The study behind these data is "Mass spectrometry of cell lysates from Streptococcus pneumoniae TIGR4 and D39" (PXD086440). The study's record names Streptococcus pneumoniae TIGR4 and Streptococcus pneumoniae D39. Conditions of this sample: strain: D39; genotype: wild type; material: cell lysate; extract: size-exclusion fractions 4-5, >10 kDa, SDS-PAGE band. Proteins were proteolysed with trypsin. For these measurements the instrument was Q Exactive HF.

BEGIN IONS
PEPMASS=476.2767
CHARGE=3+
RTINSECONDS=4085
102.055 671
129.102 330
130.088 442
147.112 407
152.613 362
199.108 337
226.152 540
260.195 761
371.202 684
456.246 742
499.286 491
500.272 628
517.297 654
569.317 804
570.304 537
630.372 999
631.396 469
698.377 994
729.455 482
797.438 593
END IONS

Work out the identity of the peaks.
147.11	y1
260.20	y2
517.30	y4
630.37	y5
729.46	y6
226.15	b2
456.25	b4
698.38	b6
797.44	b7
129.10	y1-H2O
130.09	y1-NH3
499.29	y4-H2O
500.27	y4-NH3
199.11	PT internal
102.06	E immonium

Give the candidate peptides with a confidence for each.
KPTELEVLQEIK
Posterior probability: 0.99

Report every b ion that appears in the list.
b2, b4, b6 and b7.

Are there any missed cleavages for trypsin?
Missed sites: 0.

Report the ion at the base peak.
The peak at m/z 630.372 comes from y5, that is, the last 5 residues (LQEIK), charge 1+.

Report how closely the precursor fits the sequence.
The calculated m/z equals 476.2766; accordingly, the error equals +0.3 ppm.